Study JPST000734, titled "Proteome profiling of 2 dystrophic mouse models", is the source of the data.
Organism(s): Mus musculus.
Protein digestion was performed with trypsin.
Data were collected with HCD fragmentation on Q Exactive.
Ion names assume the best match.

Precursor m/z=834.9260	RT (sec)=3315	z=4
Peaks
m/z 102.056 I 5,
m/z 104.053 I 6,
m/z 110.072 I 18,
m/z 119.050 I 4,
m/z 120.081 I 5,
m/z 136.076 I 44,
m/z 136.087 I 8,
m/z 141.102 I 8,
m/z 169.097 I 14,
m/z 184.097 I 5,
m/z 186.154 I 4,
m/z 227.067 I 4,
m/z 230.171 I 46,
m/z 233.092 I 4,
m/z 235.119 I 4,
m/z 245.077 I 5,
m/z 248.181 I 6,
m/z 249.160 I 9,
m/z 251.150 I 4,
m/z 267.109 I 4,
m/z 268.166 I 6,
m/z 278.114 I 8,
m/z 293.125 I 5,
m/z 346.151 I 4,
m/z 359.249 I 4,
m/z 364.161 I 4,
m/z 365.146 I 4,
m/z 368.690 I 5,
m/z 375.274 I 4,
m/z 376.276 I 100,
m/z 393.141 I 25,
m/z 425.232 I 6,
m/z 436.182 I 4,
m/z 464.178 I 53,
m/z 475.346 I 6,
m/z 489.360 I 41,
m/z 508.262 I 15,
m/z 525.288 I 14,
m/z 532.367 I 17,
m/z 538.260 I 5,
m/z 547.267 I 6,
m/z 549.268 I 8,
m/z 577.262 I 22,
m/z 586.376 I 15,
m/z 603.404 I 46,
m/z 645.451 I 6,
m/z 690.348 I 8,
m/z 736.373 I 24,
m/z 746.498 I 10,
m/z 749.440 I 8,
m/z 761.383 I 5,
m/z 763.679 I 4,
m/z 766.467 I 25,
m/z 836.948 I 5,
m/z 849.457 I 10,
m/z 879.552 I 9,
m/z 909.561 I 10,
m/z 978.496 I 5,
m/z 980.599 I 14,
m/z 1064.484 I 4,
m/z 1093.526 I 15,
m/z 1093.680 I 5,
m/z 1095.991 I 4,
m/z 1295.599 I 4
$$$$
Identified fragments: y1 at 376.276, cleaved tag at 230.171, y3 at 603.404, immonium Y at 136.076, y2 at 489.360, y4 at 766.467, b3 at 736.373, immonium H at 110.072, b2 at 508.262, b6 at 1093.526, y3-NH3 at 586.376, int PA at 169.097, b4 at 849.457, y5 at 879.552, int PA-CO at 141.102, int YN at 278.114, y4-NH3 at 749.440, int PAV at 268.166, b6++ at 547.267, immonium M at 104.053, b4++ at 425.232, b5 at 978.496, int ED at 245.077, b6-H2O++ at 538.260, immonium E at 102.056, b3++ at 368.690, b15++ at 1095.991, int HEP at 364.161, int HL at 251.150, int HE at 267.109, int ED-H2O at 227.067, int HEP-H2O at 346.151, b8 at 1295.599, y1-NH3 at 359.249
Suggested sequence: (tmt)-YDK(succ)IEDMAM(ox)MTHLHEPAVLYNLK(tmt), 40% or (tmt)-YDK(succ)IEDMAMM(ox)THLHEPAVLYNLK(tmt), 40% or (tmt)-YDK(succ)IEDM(ox)AMMTHLHEPAVLYNLK(tmt), 5%